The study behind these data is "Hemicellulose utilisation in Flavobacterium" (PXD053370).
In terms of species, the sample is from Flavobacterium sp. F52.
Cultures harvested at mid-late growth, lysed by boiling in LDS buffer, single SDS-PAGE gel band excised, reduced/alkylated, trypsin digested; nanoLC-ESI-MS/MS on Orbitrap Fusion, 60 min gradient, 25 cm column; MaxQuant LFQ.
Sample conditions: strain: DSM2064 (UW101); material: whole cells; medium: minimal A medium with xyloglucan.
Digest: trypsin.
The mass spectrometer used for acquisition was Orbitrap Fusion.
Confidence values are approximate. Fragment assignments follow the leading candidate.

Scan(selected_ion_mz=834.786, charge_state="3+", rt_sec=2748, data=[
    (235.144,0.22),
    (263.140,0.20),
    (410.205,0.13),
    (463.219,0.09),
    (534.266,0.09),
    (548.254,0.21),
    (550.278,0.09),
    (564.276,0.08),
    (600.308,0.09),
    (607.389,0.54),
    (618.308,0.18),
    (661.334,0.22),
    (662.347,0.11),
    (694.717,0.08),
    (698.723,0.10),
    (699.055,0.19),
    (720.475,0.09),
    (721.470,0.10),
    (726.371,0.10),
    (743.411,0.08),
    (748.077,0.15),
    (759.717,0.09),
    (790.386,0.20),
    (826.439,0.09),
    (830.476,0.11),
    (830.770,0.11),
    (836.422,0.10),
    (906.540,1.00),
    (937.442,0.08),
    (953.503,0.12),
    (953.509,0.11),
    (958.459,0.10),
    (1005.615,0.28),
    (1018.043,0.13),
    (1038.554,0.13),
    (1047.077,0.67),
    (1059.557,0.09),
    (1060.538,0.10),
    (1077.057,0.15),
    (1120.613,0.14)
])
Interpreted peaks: y5 = 607.389, y6 = 720.475, y8 = 906.540, y9 = 1005.615, y19²⁺ = 1047.077, y20²⁺ = 1120.613, b2 = 263.140, b3 = 410.205, b5 = 564.276, y15-NH3²⁺ = 830.476, y19-NH3²⁺ = 1038.554, a2 = 235.144, int(PGYVM) = 548.254, int(PGYVMI) = 661.334
Likeliest peptide: VYFPGYVMIEANLVGEIPHIIK
Probability correct: 90%
Molecular formula: C120H184N26O30S | Calculated mass: 2501.3392 Da | Backbone bonds with an ion: 7 of 21 | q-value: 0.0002 | Protein match: Transcription termination/antitermination protein NusG (nusG, A0A1G5K6W0) | Location: 63-84 | Neutral mass: 2501.336 Da